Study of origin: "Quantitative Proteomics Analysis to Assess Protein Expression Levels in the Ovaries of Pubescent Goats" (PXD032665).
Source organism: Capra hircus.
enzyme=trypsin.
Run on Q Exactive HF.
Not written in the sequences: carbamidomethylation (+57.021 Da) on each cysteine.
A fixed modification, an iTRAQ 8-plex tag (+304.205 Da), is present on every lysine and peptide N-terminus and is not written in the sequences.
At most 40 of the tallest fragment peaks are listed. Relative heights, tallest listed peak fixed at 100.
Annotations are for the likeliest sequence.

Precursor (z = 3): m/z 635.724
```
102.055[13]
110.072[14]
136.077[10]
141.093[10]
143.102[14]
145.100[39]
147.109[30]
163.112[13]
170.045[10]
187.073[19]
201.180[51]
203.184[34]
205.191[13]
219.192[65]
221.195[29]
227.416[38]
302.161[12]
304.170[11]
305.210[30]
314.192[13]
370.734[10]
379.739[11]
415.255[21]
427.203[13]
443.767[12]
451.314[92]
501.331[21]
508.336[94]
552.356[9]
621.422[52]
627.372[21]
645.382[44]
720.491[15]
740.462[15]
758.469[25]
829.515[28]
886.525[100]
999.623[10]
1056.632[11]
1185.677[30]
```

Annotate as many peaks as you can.
y1 451.314 | y2 508.336 | y3 621.422 | y4 720.491 | b2 501.331 | b4 645.382 | b5 758.469 | b6 829.515 | b7 886.525 | b8 999.623 | b9 1056.632 | b10 1185.677 | b4-H2O 627.372 | b5-H2O 740.462 | internal-GE 187.073 | E immonium 102.055 | tag ion 305.210

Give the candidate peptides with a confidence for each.
PVGSLAGIGEVLGK - near certain, 99%

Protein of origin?
Barrier-to-autointegration factor (BANF1, A0A452FN70), residues 19 to 32.

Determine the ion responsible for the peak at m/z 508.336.
m/z 508.336 is due to y2, that is, the last 2 residues (GK), charge 1+.